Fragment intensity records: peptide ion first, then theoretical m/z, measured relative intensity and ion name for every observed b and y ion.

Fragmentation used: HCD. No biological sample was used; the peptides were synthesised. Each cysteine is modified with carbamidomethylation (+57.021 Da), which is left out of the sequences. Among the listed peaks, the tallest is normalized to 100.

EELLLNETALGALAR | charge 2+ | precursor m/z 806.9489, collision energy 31
[175.119, 14] y1
[246.156, 5] y2
[259.092, 62] b2
[359.240, 9] y3
[372.177, 67] b3
[430.277, 5] y4
[485.261, 30] b4
[487.299, 28] y5
[598.345, 5] b5
[600.383, 19] y6
[671.420, 23] y7
[772.468, 43] y8
[901.510, 30] y9
[1015.553, 100] y10
[1128.637, 68] y11
[1241.721, 16] y12
[1354.805, 6] y13

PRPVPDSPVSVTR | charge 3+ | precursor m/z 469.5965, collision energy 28
[175.119, 5] y1
[225.645, 2] b4++
[231.637, 2] y4++
[254.161, 7] b2
[274.171, 3] b5++
[276.167, 6] y2
[329.698, 83] y6++
[331.685, 17] b6++
[373.214, 13] y7++
[375.201, 20] b7++
[375.235, 6] y3
[423.727, 19] b8++
[450.282, 34] b4
[462.267, 100] y4
[473.261, 5] b9++
[479.254, 6] y9++
[516.777, 5] b10++
[561.336, 37] y5
[655.365, 3] y12++
[658.388, 41] y6
[662.362, 35] b6
[745.420, 8] y7
[749.394, 48] b7
[860.447, 4] y8

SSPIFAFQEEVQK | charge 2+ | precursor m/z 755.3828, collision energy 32
[147.113, 13] y1
[175.071, 8] b2
[272.124, 28] b3
[275.171, 19] y2
[374.240, 22] y3
[385.208, 19] b4
[454.230, 2] y7++
[503.282, 21] y4
[532.277, 5] b5
[563.282, 3] y9++
[603.314, 4] b6
[619.824, 1] y10++
[632.325, 23] y5
[668.351, 22] y11++
[711.867, 1] y12++
[750.382, 1] b7
[760.384, 22] y6
[878.441, 1] b8
[907.452, 57] y7
[978.489, 65] y8
[1007.483, 1] b9
[1125.557, 100] y9
[1136.526, 1] b10
[1238.642, 14] y10
[1335.694, 7] y11

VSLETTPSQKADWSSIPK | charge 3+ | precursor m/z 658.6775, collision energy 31
[147.113, 7] y1
[187.108, 27] b2
[244.166, 100] y2
[300.192, 3] b3
[357.250, 3] y3
[429.234, 3] b4
[444.282, 2] y4
[516.280, 1] y9++
[530.282, 1] b5
[531.314, 3] y5
[571.806, 1] b11++
[580.309, 1] y10++
[623.825, 3] y11++
[629.320, 1] b12++
[631.330, 1] b6
[672.351, 43] y12++
[717.393, 6] y6
[722.359, 1] b13++
[722.875, 12] y13++
[773.399, 21] y14++
[832.420, 3] y7
[837.920, 20] y15++
[894.462, 15] y16++
[903.457, 6] y8
[914.460, 1] b17++
[937.978, 17] y17++
[943.473, 1] b9
[1031.552, 3] y9
[1159.611, 1] y10
[1246.643, 1] y11
[1343.695, 9] y12
[1444.743, 1] y13
[1545.791, 2] y14

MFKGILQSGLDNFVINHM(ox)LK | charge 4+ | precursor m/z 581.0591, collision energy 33
[147.113, 26] y1
[260.197, 17] y2
[279.116, 12] b2
[329.671, 9] y5++
[345.704, 6] b6++
[386.213, 20] y6++
[407.232, 19] y3
[435.747, 8] y7++
[464.233, 20] b4
[509.281, 12] y8++
[544.291, 36] y4
[566.303, 32] y9++
[577.317, 67] b5
[623.816, 40] y10++
[658.334, 65] y5
[680.358, 19] y11++
[681.707, 10] y18+++
[690.401, 52] b6
[708.869, 35] y12++
[730.729, 7] y19+++
[752.385, 75] y13++
[771.418, 100] y6
[775.905, 9] b14++
[816.414, 9] y14++
[818.459, 11] b7
[870.487, 48] y7
[1017.555, 14] y8
[1131.598, 11] y9
[1246.625, 8] y10